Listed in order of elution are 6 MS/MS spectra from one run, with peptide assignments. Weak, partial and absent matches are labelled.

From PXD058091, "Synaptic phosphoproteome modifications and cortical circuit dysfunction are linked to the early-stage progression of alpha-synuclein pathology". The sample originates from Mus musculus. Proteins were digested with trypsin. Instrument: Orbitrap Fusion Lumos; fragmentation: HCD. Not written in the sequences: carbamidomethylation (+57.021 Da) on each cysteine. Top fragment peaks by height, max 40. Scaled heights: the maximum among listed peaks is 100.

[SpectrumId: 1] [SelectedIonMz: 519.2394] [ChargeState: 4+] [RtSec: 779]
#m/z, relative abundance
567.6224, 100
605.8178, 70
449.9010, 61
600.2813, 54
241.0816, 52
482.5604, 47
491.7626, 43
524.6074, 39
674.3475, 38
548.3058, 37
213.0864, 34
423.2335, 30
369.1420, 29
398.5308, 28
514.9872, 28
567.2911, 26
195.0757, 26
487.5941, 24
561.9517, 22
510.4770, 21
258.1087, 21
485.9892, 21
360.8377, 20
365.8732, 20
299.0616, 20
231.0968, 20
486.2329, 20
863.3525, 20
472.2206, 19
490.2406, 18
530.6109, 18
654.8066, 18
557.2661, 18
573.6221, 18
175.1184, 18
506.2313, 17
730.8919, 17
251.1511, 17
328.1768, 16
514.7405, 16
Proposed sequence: EEQELHDIHSTRS[Phospho]KER, 45% or EEQELHDIHS[Phospho]TRSKER, 30% or EEQELHDIHST[Phospho]RSKER, 15%
Peak identities for the leading candidate: y1 175.1184 | a2 231.0968 | b2-H2O 241.0816 | LH internal 251.1511 | EQ internal 258.1087 | y8+++ 360.8377 | b3-H2O 369.1420 | y9+++ 398.5308 | y7-H3PO4++ 423.2335 | y7++ 472.2206 | y11+++ 482.5604 | y8-H3PO4++ 491.7626 | precursor-H2O++++ 514.7405 | precursor-NH3++++ 514.9872 | y9-H3PO4++ 548.3058 | y10-H3PO4++ 605.8178 | y10++ 654.8066 | y11-H3PO4++ 674.3475 | y12-H3PO4++ 730.8919 | b7-H2O 863.3525

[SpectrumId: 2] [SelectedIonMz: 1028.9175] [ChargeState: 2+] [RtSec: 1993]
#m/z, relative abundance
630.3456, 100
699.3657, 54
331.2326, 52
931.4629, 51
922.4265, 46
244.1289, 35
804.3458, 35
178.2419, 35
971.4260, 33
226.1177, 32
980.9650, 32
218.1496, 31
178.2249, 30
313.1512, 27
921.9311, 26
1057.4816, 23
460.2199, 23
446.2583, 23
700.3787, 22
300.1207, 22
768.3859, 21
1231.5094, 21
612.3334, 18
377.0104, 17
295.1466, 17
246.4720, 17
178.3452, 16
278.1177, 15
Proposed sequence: KDS[Phospho]FSQESSPSS[Phospho]PSDLAK, 30% or KDSFSQESS[Phospho]PSS[Phospho]PSDLAK, 10% or KDSFSQES[Phospho]SPSS[Phospho]PSDLAK, 10% or KDSFS[Phospho]QESSPSS[Phospho]PSDLAK, 10%
Peak identities for the leading candidate: y2 218.1496 | b2-H2O 226.1177 | b2 244.1289 | PSD internal 300.1207 | b3-H3PO4 313.1512 | y3 331.2326 | y4 446.2583 | b4-H3PO4 460.2199 | y6-H2O 612.3334 | y6 630.3456 | y7-H3PO4 699.3657 | b7-H3PO4 804.3458

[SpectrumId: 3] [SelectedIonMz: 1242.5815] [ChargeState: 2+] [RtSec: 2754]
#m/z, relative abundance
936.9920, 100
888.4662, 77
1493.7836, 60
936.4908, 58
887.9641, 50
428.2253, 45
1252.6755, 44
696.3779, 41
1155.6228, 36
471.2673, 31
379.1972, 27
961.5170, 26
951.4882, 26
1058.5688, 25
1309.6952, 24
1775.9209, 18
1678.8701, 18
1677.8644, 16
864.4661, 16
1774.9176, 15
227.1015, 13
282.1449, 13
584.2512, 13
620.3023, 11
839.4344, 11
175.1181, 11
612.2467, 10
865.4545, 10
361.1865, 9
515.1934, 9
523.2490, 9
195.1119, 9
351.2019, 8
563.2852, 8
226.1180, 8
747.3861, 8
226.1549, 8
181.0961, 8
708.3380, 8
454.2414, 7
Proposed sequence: [Acetyl]-MNSGT[Phospho]PPPSPSGPPPPPAPQPQAR, 70% or [Acetyl]-MNS[Phospho]GTPPPSPSGPPPPPAPQPQAR, 20%
Peak identities for the leading candidate: y1 175.1181 | PP internal 195.1119 | PQ internal 226.1180 | PPS internal 282.1449 | PPPS internal 379.1972 | y4-NH3 454.2414 | y4 471.2673 | b5-H3PO4 515.1934 | PPSPSG internal 523.2490 | b6-H3PO4 612.2467 | y6 696.3779 | y17++ 839.4344 | y8 864.4661 | y18++ 887.9641 | y18++ isotope 888.4662 | y19++ 936.4908 | y19++ isotope 936.9920 | y9 961.5170 | y10 1058.5688 | y11 1155.6228 | y12 1252.6755 | y13 1309.6952 | y15 1493.7836 | y17 1677.8644 | y17 isotope 1678.8701 | y18 1774.9176 | y18 isotope 1775.9209

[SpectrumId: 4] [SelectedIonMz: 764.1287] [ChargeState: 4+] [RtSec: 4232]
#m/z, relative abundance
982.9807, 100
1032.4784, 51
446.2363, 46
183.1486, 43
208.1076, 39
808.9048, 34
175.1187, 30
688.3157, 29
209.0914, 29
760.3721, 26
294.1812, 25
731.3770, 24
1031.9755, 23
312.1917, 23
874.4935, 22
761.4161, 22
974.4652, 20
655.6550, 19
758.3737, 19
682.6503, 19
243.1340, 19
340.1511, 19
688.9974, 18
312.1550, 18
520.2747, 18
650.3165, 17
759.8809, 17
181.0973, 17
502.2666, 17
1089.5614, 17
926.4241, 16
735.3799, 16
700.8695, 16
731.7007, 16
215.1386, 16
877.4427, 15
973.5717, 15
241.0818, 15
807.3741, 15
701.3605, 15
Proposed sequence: QPPLTLELVPNHTDSLNSSQRLS[Phospho]PSSR, 50% or QPPLTLELVPNHTDS[Phospho]LNSSQRLSPSSR, 20% or QPPLTLELVPNHTDSLNS[Phospho]SQRLSPSSR, 10% or QPPLTLELVPNHTDSLNSS[Phospho]QRLSPSSR, 10%
Peak identities for the leading candidate: y1 175.1187 | b2-H2O 208.1076 | b2-NH3 209.0914 | LT internal 215.1386 | LE internal 243.1340 | PLT-H2O internal 294.1812 | PLT internal 312.1917 | y4 446.2363 | b5-NH3 520.2747 | y18+++ 688.3157 | y13-H3PO4++ 700.8695 | y14-H3PO4++ 758.3737 | precursor-NH3++++ 759.8809 | b7-H2O 761.4161 | y14++ 807.3741 | y15-H3PO4++ 808.9048 | b8-H2O 874.4935 | y16-H3PO4++ 877.4427 | y16++ 926.4241 | b9-H2O 973.5717 | y18-H3PO4++ 982.9807 | y18++ 1031.9755 | y18++ isotope 1032.4784

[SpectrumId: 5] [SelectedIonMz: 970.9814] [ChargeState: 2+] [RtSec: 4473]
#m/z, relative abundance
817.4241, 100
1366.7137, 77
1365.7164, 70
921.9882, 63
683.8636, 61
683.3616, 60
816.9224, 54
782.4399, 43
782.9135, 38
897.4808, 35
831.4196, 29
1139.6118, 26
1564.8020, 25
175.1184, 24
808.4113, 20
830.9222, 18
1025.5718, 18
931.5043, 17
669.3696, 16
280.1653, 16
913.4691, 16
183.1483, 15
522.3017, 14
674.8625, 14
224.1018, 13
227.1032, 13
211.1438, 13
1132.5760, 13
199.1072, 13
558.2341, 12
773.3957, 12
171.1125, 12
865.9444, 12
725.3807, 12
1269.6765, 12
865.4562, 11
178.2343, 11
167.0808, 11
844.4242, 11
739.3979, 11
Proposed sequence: LPSPT[Phospho]PENKDLFFVTR, 75% or LPS[Phospho]PTPENKDLFFVTR, 25%
Peak identities for the leading candidate: y1 175.1184 | a2 183.1483 | PE-CO internal 199.1072 | b2 211.1438 | PE internal 227.1032 | b3-H2O 280.1653 | y4 522.3017 | b5-H2O 558.2341 | y5 669.3696 | y11++ 683.3616 | y11++ isotope 683.8636 | y13-H3PO4++ 773.3957 | y14-H3PO4++ 816.9224 | y14-H3PO4++ isotope 817.4241 | y15-H3PO4++ 865.4562 | y7 897.4808 | precursor-H3PO4++ 921.9882 | y8 1025.5718 | y9 1139.6118 | y11 1365.7164 | y11 isotope 1366.7137

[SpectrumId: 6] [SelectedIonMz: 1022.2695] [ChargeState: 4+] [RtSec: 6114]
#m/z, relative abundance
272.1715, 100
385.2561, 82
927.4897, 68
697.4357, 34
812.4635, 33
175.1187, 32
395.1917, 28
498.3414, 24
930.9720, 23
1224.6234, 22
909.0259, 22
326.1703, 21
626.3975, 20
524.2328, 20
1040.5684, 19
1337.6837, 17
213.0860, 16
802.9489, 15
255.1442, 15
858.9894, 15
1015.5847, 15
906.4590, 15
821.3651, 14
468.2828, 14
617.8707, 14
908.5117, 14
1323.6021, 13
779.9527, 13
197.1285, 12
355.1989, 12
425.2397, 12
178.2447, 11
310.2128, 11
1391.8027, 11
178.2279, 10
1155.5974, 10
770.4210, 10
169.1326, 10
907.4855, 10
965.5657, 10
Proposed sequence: SAPVLIHTSKPFLPDIVLTPLS[Phospho]DELS[Phospho]DIDDAQILPR, 65% or SAPVLIHTSKPFLPDIVLT[Phospho]PLSDELS[Phospho]DIDDAQILPR, 30%
Peak identities for the leading candidate: PV-CO internal 169.1326 | y1 175.1187 | PV internal 197.1285 | PD internal 213.0860 | y2-NH3 255.1442 | y2 272.1715 | PVL internal 310.2128 | LPD internal 326.1703 | b4 355.1989 | y3 385.2561 | PDIV internal 425.2397 | b5 468.2828 | y4 498.3414 | y5 626.3975 | y6 697.4357 | y7 812.4635 | b16++ 858.9894 | b17++ 908.5117 | y8 927.4897 | b19++ 1015.5847 | y9 1040.5684 | y10 1155.5974 | y11-H3PO4 1224.6234 | b13 1391.8027